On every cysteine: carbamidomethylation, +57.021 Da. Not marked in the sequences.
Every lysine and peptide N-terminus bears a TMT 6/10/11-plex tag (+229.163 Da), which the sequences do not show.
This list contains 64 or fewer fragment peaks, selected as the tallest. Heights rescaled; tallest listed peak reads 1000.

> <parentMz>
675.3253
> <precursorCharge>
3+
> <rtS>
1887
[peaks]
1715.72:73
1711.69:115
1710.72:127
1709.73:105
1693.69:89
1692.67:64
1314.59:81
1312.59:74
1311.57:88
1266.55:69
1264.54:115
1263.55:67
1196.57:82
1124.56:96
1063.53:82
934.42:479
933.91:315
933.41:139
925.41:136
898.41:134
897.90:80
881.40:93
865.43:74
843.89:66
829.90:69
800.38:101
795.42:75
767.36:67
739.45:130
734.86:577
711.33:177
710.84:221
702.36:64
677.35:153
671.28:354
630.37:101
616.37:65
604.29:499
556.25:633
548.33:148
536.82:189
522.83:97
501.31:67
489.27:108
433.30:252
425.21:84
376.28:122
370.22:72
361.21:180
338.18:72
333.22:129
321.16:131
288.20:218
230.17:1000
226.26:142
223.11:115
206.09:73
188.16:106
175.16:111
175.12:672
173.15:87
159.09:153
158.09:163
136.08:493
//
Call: MQDYNKDDMSYR (prob. 99%)
Monoisotopic mass: 2022.9545 Da; Intensity explained: 52%; Bond coverage: 10 of 11; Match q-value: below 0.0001; Protein: LIM domain only protein 7 (LMO7, Q8WWI1); Position in protein: 286-297; Species: Homo sapiens
Peak identities:
whole tag	230.17
y1	175.12
y4	556.25
b8(2+)	734.86
b3	604.29
immonium Y	136.08
y5	671.28
y9(2+)	710.84
b1	361.21
y1-17	158.09
b7(2+)	677.35
y2-17	321.16
a1	333.22
b2	489.27
b9(2+)	800.38
b5	881.40
y3	425.21
y2	338.18
b4	767.36
b10(2+)	843.89

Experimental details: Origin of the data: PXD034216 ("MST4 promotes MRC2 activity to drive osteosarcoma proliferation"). The specimen is from Homo sapiens. The sample: strain: SaOS-2; material: osteosarcoma cells; tmt mix: MST4 overexpression and empty vector control, three replicates each. Protease for the digest: trypsin. Instrument: Orbitrap Fusion, HCD.